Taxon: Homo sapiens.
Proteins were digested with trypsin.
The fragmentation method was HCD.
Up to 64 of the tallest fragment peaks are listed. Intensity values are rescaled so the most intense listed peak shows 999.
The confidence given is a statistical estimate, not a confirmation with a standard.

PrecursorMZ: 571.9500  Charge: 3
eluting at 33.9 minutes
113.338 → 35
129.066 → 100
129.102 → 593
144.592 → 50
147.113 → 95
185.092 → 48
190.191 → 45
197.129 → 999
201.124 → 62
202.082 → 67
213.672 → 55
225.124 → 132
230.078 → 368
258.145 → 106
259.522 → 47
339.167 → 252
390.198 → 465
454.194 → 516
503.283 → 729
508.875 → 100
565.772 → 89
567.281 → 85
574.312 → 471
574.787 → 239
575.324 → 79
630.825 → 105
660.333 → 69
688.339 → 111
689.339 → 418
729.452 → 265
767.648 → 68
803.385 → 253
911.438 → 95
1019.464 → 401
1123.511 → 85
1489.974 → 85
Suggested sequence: (-17.03)-QINDLKSENDALNEK [secure, 99%]
Modified residues: cyclisation to pyroglutamate on the N-terminus | Calculated mass: 1712.8217 Da | Error: +3.8 ppm | Intensity explained: 82% | Bonds covered: 11 of 14 | Source protein: Microtubule-associated tumor suppressor 1 (MTUS1, Q9ULD2) | Order not shown by the fragments: Q1-I2, S7-E8, N13-E14
Ions assigned: 129.10: y1-H2O, 147.11: y1, 197.13: a2, 202.08: internal-ND-CO, 225.12: b2, 230.08: internal-ND, 258.15: y2-H2O, 339.17: b3, 390.20: y3, 454.19: b4, 503.28: y4, 565.77: y10-NH3^2+, 567.28: b5, 574.31: y5, 630.83: y11^2+, 688.34: y12^2+, 689.34: y6, 803.39: y7, 911.44: b8, 1019.46: y9